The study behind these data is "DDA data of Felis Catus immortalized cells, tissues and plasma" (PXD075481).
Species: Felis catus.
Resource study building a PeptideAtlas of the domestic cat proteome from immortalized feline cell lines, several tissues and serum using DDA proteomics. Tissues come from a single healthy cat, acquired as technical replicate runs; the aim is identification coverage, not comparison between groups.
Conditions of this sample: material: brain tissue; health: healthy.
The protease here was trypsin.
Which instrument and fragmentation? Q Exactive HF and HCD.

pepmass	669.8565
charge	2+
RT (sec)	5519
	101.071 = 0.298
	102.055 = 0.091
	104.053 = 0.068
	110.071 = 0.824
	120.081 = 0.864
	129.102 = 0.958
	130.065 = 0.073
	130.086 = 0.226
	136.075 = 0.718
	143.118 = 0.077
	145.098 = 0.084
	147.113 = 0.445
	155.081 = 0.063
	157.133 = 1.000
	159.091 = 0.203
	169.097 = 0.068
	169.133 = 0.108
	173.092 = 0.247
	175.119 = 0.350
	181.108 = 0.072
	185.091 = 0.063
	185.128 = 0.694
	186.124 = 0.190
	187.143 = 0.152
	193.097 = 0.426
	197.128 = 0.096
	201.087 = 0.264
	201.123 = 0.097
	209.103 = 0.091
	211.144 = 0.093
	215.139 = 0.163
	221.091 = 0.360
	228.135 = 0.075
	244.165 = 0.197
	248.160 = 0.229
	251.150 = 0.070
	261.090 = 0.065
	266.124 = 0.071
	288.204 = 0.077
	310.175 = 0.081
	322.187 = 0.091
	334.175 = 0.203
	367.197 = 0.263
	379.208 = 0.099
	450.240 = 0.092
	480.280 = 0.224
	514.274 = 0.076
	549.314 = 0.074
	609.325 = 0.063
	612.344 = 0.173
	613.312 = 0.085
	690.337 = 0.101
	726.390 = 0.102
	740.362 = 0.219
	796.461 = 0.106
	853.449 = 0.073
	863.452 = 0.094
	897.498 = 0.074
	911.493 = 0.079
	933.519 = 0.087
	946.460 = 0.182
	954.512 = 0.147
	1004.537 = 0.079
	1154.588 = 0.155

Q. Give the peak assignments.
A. 147.113 -> y1 +K | 310.175 -> y2 +Y | 367.197 -> y3 +G | 480.280 -> y4 +L | 609.325 -> y5 +E | 740.362 -> y6 +M | 853.449 -> y7 +L | 1154.588 -> y10 +AET | 185.128 -> b2 +AL | 129.102 -> y1-H2O | 130.086 -> y1-NH3 | 157.133 -> a2 | 334.175 -> int. LGY | 102.055 -> E immonium | 104.053 -> M immonium | 136.075 -> Y immonium

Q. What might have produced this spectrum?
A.
1. ALAETLMELGYK (prob. 0.99)

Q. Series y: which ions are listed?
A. y1, y2, y3, y4, y5, y6, y7 and y10.

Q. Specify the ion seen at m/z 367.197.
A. At m/z 367.197: y3, corresponding to the last 3 residues (GYK), charge 1+.

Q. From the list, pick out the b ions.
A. b2.

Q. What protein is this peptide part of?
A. Serine hydroxymethyltransferase (SHMT1, A0ABI7XTY9), residues 298 to 309.